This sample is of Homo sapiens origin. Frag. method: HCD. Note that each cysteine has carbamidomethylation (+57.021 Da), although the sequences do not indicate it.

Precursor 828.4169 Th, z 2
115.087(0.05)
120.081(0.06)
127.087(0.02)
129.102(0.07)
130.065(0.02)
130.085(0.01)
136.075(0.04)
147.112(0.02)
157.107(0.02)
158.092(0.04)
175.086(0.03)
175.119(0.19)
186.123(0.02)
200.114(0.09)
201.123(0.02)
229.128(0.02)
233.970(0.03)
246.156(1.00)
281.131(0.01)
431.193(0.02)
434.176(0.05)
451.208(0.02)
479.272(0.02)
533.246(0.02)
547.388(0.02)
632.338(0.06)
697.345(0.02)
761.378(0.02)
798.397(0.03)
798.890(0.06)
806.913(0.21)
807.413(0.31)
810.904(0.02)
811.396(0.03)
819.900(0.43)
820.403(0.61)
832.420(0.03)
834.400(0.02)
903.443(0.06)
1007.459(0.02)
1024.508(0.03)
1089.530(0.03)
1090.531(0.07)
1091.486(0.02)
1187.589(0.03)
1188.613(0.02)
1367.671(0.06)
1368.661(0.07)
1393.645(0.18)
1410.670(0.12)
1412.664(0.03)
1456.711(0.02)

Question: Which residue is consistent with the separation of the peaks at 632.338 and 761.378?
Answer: Taking the difference yields 129.040, in agreement with glutamate (E), residue mass 129.043.

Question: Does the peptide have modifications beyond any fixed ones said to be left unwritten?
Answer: Yes, the following: carbamylation on the N-terminus.

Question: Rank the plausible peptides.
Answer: (+43.01)-RGPGGVWAAEAISDAR
Confidence: 0.99

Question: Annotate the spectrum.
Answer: 157.107 y1-H2O | 158.092 y1-NH3 | 175.119 y1 | 200.114 b1 | 201.123 int(IS) | 229.128 y2-NH3 | 246.156 y2 | 431.193 y4-NH3 | 451.208 b5-NH3 | 632.338 y6 | 761.378 y7 | 819.900 precursor-NH3²⁺ | 820.403 precursor-NH3²⁺ M+1 | 832.420 y8 | 903.443 y9 | 1007.459 b10-NH3 | 1024.508 b10 | 1089.530 y10 | 1188.613 y11 | 1393.645 b14-NH3 | 1410.670 b14 | 1456.711 y15

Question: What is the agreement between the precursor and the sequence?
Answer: Error +1.0 ppm vs. calculated m/z 828.4161.